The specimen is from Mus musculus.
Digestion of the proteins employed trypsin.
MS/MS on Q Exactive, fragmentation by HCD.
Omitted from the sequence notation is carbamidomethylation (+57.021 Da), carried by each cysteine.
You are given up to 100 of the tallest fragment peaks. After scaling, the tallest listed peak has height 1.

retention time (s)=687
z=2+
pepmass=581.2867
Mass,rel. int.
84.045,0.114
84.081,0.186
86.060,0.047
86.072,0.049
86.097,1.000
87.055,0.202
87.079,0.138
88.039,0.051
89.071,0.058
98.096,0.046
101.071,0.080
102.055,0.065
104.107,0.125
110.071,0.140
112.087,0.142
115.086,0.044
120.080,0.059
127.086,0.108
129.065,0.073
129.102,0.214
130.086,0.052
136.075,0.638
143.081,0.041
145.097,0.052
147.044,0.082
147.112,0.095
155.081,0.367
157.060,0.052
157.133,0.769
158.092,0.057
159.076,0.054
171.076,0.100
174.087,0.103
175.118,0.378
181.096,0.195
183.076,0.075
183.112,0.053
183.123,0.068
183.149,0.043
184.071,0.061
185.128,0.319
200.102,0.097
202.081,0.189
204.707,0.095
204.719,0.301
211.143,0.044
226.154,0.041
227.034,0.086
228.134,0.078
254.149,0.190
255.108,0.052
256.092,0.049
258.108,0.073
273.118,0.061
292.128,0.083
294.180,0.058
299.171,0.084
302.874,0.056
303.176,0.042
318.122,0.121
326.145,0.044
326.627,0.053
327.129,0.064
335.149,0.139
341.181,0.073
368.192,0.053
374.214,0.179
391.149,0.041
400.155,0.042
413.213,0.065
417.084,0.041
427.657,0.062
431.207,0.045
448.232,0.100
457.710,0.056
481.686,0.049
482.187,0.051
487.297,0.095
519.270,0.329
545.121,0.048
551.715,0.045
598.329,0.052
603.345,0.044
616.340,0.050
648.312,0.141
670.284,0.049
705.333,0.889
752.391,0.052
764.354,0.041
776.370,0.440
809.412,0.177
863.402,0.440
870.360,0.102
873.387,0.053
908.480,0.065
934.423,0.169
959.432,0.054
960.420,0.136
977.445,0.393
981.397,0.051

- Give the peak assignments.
  175.118 y1+ +R | 335.149 y2+ +C | 448.232 y3+ +I | 519.270 y4+ +A | 648.312 y5+ +E | 705.333 y6+ +G | 776.370 y7+ +A | 863.402 y8+ +S | 977.445 y9+ +N | 185.128 b2+ +AL | 299.171 b3+ +N | 158.092 y1-NH3+ | 318.122 y2-NH3+ | 431.207 y3-NH3+ | 959.432 y9-H2O+ | 960.420 y9-NH3+ | 368.192 b4-H2O+ | 809.412 b9-H2O+ | 157.133 a2+ | 101.071 internal AG-CO | 129.065 internal AG | 159.076 internal SA | 174.087 internal NS-CO | 184.071 internal NS-H2O | 202.081 internal NS | 228.134 internal LN | 255.108 internal NSA-H2O | 258.108 internal AGE | 273.118 internal NSA | 84.045 immonium E-H2O | 86.097 immonium L/I | 87.055 immonium N | 102.055 immonium E | 112.087 immonium R-NH3

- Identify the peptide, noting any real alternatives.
  ALNSAGEAICR
Confidence: 99%

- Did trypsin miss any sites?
  Missed sites: 0.

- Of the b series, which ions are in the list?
  b2 and b3.

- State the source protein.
  Isoform 3 of Titin (Ttn, A2ASS6-3), residues 5359 to 5369 (other genes whose proteins hold it: 1).

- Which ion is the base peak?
  m/z 86.097, ion immonium L/I, the immonium ion of leucine or isoleucine.